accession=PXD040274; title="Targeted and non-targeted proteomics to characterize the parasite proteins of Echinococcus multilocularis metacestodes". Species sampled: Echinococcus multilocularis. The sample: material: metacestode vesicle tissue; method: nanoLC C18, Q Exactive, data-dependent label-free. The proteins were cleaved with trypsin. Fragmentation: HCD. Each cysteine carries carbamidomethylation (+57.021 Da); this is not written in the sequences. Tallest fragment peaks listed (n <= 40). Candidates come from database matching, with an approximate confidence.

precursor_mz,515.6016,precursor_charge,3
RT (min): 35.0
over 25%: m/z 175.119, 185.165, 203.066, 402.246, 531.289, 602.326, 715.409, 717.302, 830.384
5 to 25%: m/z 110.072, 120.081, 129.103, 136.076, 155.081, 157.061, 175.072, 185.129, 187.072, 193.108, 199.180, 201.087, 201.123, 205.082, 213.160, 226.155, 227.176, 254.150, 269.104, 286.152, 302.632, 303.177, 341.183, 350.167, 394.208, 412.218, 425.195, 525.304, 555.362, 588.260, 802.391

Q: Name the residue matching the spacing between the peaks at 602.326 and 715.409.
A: The peaks are 113.083 apart, matching leucine or isoleucine (L/I) with residue mass 113.084.

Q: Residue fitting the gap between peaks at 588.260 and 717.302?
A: The difference is 129.042, which corresponds to glutamate (E), residue mass 129.043.

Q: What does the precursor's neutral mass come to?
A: Result 1543.783 Da; calc: (m/z − 1.00728) × 3.

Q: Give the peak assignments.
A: 110.072 = immonium H | 136.076 = immonium Y | 175.119 = y_1 | 185.129 = internal-LA | 199.180 = internal-LL-CO | 201.087 = internal-AE | 227.176 = internal-LL | 269.104 = b_2 | 286.152 = y_2-NH3 | 303.177 = y_2 | 350.167 = b_3-H2O | 402.246 = y_3 | 425.195 = b_4 | 531.289 = y_4 | 588.260 = b_5 | 602.326 = y_5 | 715.409 = y_6 | 717.302 = b_6 | 802.391 = a_7 | 830.384 = b_7

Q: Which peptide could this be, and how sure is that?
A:
  HMVGYELLAEVQR (99%)

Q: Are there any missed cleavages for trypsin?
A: None.